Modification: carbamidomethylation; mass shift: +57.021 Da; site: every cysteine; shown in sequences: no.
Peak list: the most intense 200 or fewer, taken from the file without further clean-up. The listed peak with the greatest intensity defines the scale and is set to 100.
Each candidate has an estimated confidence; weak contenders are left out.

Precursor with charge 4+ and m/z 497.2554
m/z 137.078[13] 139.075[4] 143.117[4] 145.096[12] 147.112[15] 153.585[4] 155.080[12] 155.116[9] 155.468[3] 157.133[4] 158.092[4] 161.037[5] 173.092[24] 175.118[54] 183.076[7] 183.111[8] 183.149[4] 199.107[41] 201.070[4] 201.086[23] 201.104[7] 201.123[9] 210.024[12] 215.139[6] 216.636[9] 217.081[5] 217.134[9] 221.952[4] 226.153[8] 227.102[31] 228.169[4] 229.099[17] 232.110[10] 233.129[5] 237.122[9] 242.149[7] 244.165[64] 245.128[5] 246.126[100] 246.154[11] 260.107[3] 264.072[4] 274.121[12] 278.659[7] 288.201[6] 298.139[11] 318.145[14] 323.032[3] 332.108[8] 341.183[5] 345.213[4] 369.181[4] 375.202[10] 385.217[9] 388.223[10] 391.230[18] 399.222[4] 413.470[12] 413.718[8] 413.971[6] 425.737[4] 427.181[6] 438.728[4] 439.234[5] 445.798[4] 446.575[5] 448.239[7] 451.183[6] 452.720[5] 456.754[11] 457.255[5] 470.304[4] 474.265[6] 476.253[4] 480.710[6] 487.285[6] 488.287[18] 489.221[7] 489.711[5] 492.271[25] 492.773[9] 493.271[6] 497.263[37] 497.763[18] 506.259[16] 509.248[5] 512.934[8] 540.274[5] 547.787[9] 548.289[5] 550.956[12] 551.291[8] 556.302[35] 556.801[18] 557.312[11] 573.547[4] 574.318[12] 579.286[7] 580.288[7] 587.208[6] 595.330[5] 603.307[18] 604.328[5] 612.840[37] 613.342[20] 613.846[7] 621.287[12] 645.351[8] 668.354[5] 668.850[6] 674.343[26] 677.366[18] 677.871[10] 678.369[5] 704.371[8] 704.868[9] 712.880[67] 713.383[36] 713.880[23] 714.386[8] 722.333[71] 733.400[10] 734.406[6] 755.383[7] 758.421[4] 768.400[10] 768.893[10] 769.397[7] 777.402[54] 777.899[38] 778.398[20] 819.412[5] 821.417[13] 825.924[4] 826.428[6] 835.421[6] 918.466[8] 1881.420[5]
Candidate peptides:
1. ATYPEAELQAHLTETRR (confidence 99%)
Modified residues: none
Elemental formula: C85H136N26O29
Share of listed intensity explained: 43%
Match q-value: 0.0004
Protein match: Uncharacterized protein (NITMOv2_2063, A0A0K2GC07)
Location: 36-52
Residues whose order the peaks leave open: A1-T2, L12-E14, T15-R16
Fragment matches: [(712.880, "y12(2+)"), (777.402, "y13(2+)"), (175.118, "y1"), (777.899, "y13(2+) 13C"), (612.840, "y10(2+)"), (713.383, "y12(2+) 13C"), (556.302, "y9(2+)"), (492.271, "y8(2+)"), (173.092, "b2"), (713.880, "y12(2+) 13C2"), (778.398, "y13(2+) 13C2"), (613.342, "y10(2+) 13C"), (556.801, "y9(2+) 13C"), (677.366, "y11(2+)"), (318.145, "b3-H2O"), (145.096, "a2"), (155.080, "b2-H2O"), (413.470, "y14(4+)"), (550.956, "y14(3+)"), (456.754, "y7(2+)"), (298.139, "int(PEA)"), (388.223, "y6(2+)"), (677.871, "y11(2+) 13C"), (768.893, "y13-NH3(2+)"), (768.400, "y13-H2O(2+)"), (216.636, "y3(2+)"), (704.868, "y12-NH3(2+) 13C"), (492.773, "y8(2+) 13C"), (547.787, "y9-NH3(2+)"), (704.371, "y12-NH3(2+)"), (551.291, "y14(3+) 13C"), (714.386, "y12(2+) 13C3"), (413.718, "y14(4+) 13C"), (769.397, "y13-NH3(2+) 13C"), (613.846, "y10(2+) 13C2"), (448.239, "y7-NH3(2+)"), (826.428, "y14(2+) 13C"), (427.181, "int(PEAE)"), (493.271, "y8(2+) 13C2"), (668.850, "y11-NH3(2+)"), (413.971, "y14(4+) 13C2"), (457.255, "y7(2+) 13C"), (668.354, "y11-H2O(2+)"), (548.289, "y9-NH3(2+) 13C"), (678.369, "y11(2+) 13C2"), (604.328, "y10-NH3(2+)"), (758.421, "y6-NH3"), (825.924, "y14(2+)"), (158.092, "y1-NH3")]
Further peaks fit a co-eluting peptide: CLTDDFPK (2+), giving y1 147.112, y2 244.165, b2 274.121, y3 391.230, y4 506.259, y5 621.287, y6 722.333, y7 835.421

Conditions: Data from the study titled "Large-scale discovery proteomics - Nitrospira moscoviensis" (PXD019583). This sample is of Nitrospira moscoviensis origin. Sample conditions: run type: fraction series; strain: M-1; genome: NZ_CP011801.1; material: cells; medium: NOB mineral salts medium with nitrite; setting: membrane bioreactor, steady state; extract: soluble protein fraction, high pH reversed-phase fractionated; fraction: high pH fraction 3. The peptides result from digestion with trypsin. The data come from Q Exactive.